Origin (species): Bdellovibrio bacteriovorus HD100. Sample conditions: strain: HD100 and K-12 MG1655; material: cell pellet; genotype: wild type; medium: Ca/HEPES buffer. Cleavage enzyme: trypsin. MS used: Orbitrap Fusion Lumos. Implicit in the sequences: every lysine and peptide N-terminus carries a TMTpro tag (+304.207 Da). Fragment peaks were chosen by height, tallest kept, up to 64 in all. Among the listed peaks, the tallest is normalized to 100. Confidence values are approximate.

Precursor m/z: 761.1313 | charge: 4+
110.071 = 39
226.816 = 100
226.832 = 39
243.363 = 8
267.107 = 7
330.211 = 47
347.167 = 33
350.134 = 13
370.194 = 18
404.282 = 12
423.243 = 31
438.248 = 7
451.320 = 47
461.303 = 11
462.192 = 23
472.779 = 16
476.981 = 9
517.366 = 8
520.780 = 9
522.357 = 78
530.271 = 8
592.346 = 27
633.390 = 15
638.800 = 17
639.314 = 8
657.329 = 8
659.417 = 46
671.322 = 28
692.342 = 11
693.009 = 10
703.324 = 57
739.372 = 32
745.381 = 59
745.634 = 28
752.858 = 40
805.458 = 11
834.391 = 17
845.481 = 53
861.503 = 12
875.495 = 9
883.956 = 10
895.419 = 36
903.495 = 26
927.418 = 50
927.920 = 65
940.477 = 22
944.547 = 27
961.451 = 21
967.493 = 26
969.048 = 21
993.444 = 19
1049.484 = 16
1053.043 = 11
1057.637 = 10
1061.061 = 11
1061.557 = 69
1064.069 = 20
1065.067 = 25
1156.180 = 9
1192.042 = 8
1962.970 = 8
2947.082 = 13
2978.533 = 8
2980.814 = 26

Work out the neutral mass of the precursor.
Take the m/z, subtract 1.00728, multiply what remains by 4, and you get 3040.496 Da.

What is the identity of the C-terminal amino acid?
Lysine, K.

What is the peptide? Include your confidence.
GVMM[+15.9949]VEHGDEVYEGMIVGEHAK
Probability: 98%

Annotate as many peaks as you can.
  522.357 y2
  927.920 b14++ isotope
  703.324 b10++
  845.481 y5
  927.418 b14++
  451.320 y1
  330.211 y3++
  659.417 y3
  752.858 b11++
  110.071 immonium H
  739.372 b4
  423.243 y5++
  592.346 b3
  944.547 y6
  967.493 b6
  903.495 b6-CH4SO
  638.800 b9++
  834.391 b12++
  472.779 y6++
  1049.484 b16++
  350.134 internal-YEG
  692.342 y16+++
  461.303 b2
  1057.637 y7
  1192.042 b19++
  267.107 internal-EH

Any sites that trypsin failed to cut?
None were missed.